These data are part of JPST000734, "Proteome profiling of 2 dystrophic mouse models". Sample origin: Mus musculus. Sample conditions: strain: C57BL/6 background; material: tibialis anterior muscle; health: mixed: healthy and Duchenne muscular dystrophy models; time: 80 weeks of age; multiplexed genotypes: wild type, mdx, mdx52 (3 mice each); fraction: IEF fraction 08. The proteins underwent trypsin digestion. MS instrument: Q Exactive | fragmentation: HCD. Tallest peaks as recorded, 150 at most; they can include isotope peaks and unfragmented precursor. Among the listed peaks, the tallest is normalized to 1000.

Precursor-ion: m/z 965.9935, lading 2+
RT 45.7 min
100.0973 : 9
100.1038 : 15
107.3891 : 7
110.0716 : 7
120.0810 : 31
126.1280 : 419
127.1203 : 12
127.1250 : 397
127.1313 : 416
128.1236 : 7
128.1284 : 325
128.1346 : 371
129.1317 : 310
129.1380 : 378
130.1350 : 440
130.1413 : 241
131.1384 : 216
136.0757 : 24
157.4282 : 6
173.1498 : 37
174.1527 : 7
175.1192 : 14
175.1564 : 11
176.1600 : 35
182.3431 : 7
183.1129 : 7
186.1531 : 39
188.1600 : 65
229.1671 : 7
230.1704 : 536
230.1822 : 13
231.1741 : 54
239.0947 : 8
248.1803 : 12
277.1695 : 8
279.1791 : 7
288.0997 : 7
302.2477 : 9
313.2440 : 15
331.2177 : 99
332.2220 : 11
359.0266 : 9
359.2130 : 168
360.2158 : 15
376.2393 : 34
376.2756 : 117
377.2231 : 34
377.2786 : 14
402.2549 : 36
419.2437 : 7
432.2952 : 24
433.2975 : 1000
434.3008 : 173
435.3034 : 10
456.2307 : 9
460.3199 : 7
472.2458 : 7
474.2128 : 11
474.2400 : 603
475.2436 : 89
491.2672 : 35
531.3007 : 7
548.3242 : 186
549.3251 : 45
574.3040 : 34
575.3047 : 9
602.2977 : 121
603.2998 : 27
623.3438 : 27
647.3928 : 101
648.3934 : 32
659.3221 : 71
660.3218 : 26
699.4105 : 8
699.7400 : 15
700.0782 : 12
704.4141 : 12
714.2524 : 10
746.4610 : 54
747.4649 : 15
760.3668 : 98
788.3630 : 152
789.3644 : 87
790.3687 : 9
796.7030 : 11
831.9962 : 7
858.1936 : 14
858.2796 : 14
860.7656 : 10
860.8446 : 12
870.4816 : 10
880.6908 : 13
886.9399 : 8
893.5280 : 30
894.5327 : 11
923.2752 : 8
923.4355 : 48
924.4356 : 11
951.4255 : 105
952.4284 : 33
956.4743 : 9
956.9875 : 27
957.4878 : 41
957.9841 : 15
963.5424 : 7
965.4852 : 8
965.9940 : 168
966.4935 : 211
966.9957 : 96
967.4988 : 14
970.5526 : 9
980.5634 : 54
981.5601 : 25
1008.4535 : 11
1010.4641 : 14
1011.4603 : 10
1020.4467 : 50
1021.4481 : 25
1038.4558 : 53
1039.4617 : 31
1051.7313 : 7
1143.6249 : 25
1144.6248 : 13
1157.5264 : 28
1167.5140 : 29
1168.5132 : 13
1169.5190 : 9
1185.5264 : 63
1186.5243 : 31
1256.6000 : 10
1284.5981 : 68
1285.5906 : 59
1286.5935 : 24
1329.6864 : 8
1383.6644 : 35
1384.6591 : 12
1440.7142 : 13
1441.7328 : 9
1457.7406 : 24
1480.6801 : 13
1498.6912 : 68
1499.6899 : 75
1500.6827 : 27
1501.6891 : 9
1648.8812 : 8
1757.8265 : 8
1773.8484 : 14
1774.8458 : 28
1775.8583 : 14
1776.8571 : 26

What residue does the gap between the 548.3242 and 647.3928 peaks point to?
Measured gap 99.0686 versus residue mass 99.0684: a match to valine (V).

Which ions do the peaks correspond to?
y1+ +K(tmt) at 376.2756; y2+ +G at 433.2975; y3+ +D at 548.3242; y4+ +V at 647.3928; y5+ +V at 746.4610; y6+ +F at 893.5280; y7+ +S at 980.5634; y8+ +Y at 1143.6249; y10+ +GE at 1329.6864; y11+ +Q at 1457.7406; b1+ +(tmt)-E at 359.2130; b2+ +D at 474.2400; b3+ +Q at 602.2977; b4+ +G at 659.3221; b5+ +E at 788.3630; b6+ +Y at 951.4255; b7+ +S at 1038.4558; b8+ +F at 1185.5264; b9+ +V at 1284.5981; b10+ +V at 1383.6644; b11+ +D at 1498.6912; y3-NH3+ at 531.3007; y7-NH3+ at 963.5424; y11-NH3+ at 1440.7142; b2-H2O+ at 456.2307; b7-H2O+ at 1020.4467; b8-H2O+ at 1167.5140; b11-H2O+ at 1480.6801; a1+ at 331.2177; a3+ at 574.3040; a5+ at 760.3668; a6+ at 923.4355; a7+ at 1010.4641; a8+ at 1157.5264; a9+ at 1256.6000; precursor-H2O++ at 956.9875; precursor-NH3++ at 957.4878; precursor++ at 965.9940; F immonium at 120.0810; Y immonium at 136.0757; tag ion at 230.1704; reporter ion at 126.1280; reporter ion at 127.1203; reporter ion at 127.1250; reporter ion at 127.1313; reporter ion at 128.1236; reporter ion at 128.1284; reporter ion at 128.1346; reporter ion at 129.1317; reporter ion at 129.1380; reporter ion at 130.1350; reporter ion at 130.1413; reporter ion at 131.1384; tag ion M+1 at 231.1741; a1+ M+1 at 332.2220; b1+ M+1 at 360.2158; y1+ M+1 at 377.2786; y2+ M+1 at 434.3008; y2+ M+2 at 435.3034; b2+ M+1 at 475.2436; y3+ M+1 at 549.3251; a3+ M+1 at 575.3047; b3+ M+1 at 603.2998; y4+ M+1 at 648.3934; b4+ M+1 at 660.3218; y5+ M+1 at 747.4649; b5+ M+1 at 789.3644; b5+ M+2 at 790.3687; y6+ M+1 at 894.5327; a6+ M+1 at 924.4356; b6+ M+1 at 952.4284; precursor-NH3++ M+1 at 957.9841; precursor++ M+1 at 966.4935; precursor++ M+2 at 966.9957; precursor++ M+3 at 967.4988; y7+ M+1 at 981.5601; a7+ M+1 at 1011.4603; b7-H2O+ M+1 at 1021.4481; b7+ M+1 at 1039.4617; y8+ M+1 at 1144.6248; b8-H2O+ M+1 at 1168.5132; b8-H2O+ M+2 at 1169.5190; b8+ M+1 at 1186.5243; b9+ M+1 at 1285.5906; b9+ M+2 at 1286.5935; b10+ M+1 at 1384.6591; b11+ M+1 at 1499.6899; b11+ M+2 at 1500.6827; b11+ M+3 at 1501.6891

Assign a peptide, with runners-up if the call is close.
(tmt)-EDQGEYSFVVDGK(tmt)
Match probability: 99%

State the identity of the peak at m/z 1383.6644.
Peak m/z 1383.6644 -> b10+: the first 10 residues (EDQGEYSFVV), charge 1+.

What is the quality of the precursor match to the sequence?
The calculated m/z is 965.9936, so the error is -0.1 ppm.

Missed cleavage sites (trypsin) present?
Zero missed sites.